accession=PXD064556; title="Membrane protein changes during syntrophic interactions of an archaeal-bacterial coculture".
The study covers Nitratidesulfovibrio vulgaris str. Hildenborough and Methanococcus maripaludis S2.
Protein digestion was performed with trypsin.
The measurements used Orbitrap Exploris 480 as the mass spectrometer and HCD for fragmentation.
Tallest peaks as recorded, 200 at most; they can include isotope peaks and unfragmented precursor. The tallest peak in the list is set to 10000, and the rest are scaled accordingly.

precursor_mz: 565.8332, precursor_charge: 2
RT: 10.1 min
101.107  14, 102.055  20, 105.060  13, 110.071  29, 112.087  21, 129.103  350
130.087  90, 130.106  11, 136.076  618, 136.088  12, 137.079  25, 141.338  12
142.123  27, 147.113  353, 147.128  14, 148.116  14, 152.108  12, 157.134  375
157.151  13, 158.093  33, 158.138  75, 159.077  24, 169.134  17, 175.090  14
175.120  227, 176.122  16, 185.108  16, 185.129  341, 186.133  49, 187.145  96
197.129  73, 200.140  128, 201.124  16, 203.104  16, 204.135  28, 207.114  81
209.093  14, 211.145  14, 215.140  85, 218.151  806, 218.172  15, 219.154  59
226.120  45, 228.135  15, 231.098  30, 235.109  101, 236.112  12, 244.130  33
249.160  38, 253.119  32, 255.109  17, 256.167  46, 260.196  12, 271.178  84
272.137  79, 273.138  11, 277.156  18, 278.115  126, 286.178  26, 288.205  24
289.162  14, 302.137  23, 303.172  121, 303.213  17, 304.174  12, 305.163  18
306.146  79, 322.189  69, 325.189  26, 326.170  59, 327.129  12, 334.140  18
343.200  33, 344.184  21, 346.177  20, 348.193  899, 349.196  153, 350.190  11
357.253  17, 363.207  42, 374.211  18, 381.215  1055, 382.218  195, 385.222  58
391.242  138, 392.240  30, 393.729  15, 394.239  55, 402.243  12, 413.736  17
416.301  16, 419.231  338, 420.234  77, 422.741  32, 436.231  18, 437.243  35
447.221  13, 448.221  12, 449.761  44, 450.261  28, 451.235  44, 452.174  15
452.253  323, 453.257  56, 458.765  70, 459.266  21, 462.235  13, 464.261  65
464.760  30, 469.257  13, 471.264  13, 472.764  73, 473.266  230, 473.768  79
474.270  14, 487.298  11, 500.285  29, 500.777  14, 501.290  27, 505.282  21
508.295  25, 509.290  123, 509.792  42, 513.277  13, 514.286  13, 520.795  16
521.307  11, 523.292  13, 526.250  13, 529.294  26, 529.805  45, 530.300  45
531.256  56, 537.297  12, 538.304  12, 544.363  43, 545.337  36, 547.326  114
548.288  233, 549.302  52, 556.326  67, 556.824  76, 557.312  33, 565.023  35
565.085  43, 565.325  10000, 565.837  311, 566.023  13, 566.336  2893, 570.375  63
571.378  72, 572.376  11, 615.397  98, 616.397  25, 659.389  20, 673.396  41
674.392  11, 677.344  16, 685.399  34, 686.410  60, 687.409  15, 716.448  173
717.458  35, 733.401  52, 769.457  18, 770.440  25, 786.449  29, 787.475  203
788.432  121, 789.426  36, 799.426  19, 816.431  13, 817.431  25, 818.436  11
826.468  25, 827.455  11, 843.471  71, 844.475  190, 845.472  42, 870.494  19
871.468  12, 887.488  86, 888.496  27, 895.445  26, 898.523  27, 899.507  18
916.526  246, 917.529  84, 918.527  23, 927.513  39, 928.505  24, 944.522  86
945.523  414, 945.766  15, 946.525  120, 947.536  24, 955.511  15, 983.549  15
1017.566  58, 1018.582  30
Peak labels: {"101.107": "imm. K", "102.055": "imm. E", "112.087": "imm. R-NH3", "129.103": "y1-H2O", "130.087": "y1-NH3", "130.106": "y1-H2O isotope", "147.113": "y1", "148.116": "y1 isotope", "187.145": "a2", "197.129": "b2-H2O", "215.140": "b2", "303.213": "y2", "326.170": "b3-H2O", "344.184": "b3", "394.239": "y7 2+", "416.301": "y3", "449.761": "y8-H2O 2+", "450.261": "y8-H2O 2+ isotope", "458.765": "y8 2+", "459.266": "y8 2+ isotope", "500.285": "y9-H2O 2+", "500.777": "y9-NH3 2+", "509.290": "y9 2+", "509.792": "y9 2+ isotope", "544.363": "y4", "556.824": "precursor-H2O 2+", "557.312": "precursor-NH3 2+", "615.397": "y5", "616.397": "y5 isotope", "716.448": "y6", "769.457": "y7-H2O", "770.440": "y7-NH3", "787.475": "y7", "898.523": "y8-H2O", "899.507": "y8-NH3", "916.526": "y8", "917.529": "y8 isotope", "918.527": "y8 2nd isotope", "1017.566": "y9"}
Best hit: LTEATAQLRK, 0.99
Modified residues: none
Bond coverage: 9 of 9
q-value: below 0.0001
From protein: TPR domain protein (DVU_1583, Q72BQ1)
Organism: Nitratidesulfovibrio vulgaris
Observed mass: 1129.652 Da